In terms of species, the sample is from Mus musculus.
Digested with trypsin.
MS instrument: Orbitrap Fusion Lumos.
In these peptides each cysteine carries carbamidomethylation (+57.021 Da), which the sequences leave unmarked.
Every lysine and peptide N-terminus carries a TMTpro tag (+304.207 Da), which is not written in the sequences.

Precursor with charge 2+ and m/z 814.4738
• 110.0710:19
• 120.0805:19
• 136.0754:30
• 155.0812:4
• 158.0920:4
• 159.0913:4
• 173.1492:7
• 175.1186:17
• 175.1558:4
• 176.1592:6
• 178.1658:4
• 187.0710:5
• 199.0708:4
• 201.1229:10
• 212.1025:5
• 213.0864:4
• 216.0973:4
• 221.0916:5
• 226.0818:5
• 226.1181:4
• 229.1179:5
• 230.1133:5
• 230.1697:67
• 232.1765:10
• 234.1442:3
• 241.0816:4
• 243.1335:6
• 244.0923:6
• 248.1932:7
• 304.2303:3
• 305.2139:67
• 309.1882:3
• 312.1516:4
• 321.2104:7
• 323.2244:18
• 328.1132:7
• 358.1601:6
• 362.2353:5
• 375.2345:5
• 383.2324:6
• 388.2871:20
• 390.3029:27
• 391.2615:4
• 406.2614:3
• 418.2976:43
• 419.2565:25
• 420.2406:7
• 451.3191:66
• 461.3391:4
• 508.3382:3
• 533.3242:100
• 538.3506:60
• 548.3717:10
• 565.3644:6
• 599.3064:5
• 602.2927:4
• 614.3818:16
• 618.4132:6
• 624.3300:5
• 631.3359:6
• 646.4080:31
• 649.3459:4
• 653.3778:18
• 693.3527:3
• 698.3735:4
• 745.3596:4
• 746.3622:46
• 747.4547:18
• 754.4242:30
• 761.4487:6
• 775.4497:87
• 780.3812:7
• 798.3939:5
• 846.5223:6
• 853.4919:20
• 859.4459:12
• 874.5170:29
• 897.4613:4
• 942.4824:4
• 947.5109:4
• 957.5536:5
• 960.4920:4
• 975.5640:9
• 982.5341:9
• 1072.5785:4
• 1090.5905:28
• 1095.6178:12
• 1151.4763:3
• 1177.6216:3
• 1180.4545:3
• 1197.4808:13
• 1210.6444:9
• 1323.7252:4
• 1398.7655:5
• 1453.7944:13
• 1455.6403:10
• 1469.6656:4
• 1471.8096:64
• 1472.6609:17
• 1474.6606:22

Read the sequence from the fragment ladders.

With a charge of 2+, the precursor at m/z 814.4738 amounts to 1626.933 Da as a neutral molecule.

Series: y; read from: C-terminus; start: water plus a proton (19.018):
y1 451.3191: +432.3013 = K(+304.21)
y2 538.3506: +87.0315 = S
y3 653.3778: +115.0272 = D
y4 754.4242: +101.0464 = T
y5 853.4919: +99.0677 = V
y6 982.5341: +129.0422 = E
y7 1095.6178: +113.0837 = L/I
y8 1210.6444: +115.0266 = D
MH+ minus the last y ion: 417.30 = L/I with the terminal +304.21

b ladder, starting at 1.007 for a proton, read from the N-terminus:
b1 418.2976: +417.2903 = L/I with the terminal +304.21
b2 533.3242: +115.0266 = D
b3 646.4080: +113.0838 = L/I
b4 775.4497: +129.0417 = E
b5 874.5170: +99.0673 = V
b6 975.5640: +101.0470 = T
b7 1090.5905: +115.0265 = D
b8 1177.6216: +87.0311 = S
Interval from the last b ion to the full peptide (MH+ less H2O): 432.31 = K(+304.21)

Matched peptide: LDLEVTDSK. Calculated mass: 1626.933 Da. Caveat: nothing in these steps tells L from I.

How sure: near certain, 99%
Peak annotations:
mz,ion
451.3191,y1+ +K
538.3506,y2+ +S
653.3778,y3+ +D
754.4242,y4+ +T
853.4919,y5+ +V
982.5341,y6+ +E
1095.6178,y7+ +L
1210.6444,y8+ +D
418.2976,b1+ +L
533.3242,b2+ +D
646.4080,b3+ +L
775.4497,b4+ +E
874.5170,b5+ +V
975.5640,b6+ +T
1090.5905,b7+ +D
1177.6216,b8+ +S
957.5536,b6-H2O+
1072.5785,b7-H2O+
390.3029,a1+
618.4132,a3+
747.4547,a4+
846.5223,a5+
201.1229,internal VT
229.1179,internal DL
243.1335,internal LE
358.1601,internal DLE
305.2139,whole tag